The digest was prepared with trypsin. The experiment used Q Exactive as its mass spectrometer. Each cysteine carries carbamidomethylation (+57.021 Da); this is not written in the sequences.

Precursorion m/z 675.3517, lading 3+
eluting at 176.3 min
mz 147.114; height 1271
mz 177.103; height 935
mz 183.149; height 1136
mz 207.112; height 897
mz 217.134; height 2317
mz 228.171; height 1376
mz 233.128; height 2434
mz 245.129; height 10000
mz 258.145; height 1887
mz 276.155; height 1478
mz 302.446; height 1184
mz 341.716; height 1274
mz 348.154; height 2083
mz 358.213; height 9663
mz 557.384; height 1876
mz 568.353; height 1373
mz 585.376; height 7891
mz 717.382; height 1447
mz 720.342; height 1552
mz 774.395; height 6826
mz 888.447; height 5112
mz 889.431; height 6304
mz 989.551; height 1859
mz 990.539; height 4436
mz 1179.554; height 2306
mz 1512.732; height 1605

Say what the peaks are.
y1 at 147.114 | int(PF-CO) at 217.134 | b2 at 228.171 | int(PF) at 245.129 | y2-H2O at 258.145 | y2 at 276.155 | b6++ at 341.716 | int(PYS) at 348.154 | int(PFI) at 358.213 | a5 at 557.384 | b5-NH3 at 568.353 | b5 at 585.376 | y6 at 717.382 | y13++ at 720.342 | y7 at 774.395 | y8 at 888.447 | b9 at 989.551 | y11 at 1179.554

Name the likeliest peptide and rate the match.
1. KVPFIPYSGFNGDNLVEK: secure, 99%

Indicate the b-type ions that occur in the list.
b2, b5, b6 and b9.

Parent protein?
Translation elongation factor alpha (THAPSDRAFT_41829, B8C995, Thalassiosira pseudonana), residues 192 to 209; number of other genes with the same peptide: 2.

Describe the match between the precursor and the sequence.
Calculated m/z 675.3544 implies an error of -4.1 ppm.

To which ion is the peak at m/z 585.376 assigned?
The peak at m/z 585.376 is b5: the first 5 residues (KVPFI), charge 1+.